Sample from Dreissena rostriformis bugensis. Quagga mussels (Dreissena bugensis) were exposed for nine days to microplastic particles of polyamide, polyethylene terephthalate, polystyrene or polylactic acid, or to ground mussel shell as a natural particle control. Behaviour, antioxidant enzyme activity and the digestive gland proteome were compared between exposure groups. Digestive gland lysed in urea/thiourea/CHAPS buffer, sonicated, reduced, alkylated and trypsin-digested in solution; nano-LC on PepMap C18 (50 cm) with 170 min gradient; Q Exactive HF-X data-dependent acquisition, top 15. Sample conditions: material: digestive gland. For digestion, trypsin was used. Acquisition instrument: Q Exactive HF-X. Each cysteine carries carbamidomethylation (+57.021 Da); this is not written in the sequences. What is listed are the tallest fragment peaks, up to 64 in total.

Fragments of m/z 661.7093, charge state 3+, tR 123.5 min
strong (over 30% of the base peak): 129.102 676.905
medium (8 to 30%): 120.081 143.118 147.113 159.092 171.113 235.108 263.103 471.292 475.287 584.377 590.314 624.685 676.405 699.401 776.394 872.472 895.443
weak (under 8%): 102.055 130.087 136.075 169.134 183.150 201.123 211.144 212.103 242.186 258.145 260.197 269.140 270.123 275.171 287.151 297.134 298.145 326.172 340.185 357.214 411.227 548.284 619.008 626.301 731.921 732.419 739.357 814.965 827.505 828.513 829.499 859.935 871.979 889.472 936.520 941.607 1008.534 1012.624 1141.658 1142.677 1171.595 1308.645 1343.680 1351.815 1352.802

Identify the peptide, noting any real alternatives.
IKDFEPLEALKDLPNLK
Certainty: very strong, 99%

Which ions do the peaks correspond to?
y1 +K (147.113), y2 +L (260.197), y4 +PN (471.292), y5 +L (584.377), y6 +D (699.401), y7 +K (827.505), b2 +IK (242.186), b3 +D (357.214), y1-H2O (129.102), y1-NH3 (130.087), b3-NH3 (340.185), immonium E (102.055), immonium F (120.081)

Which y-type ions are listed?
y1, y2, y4, y5, y6 and y7.

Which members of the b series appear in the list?
b2 and b3.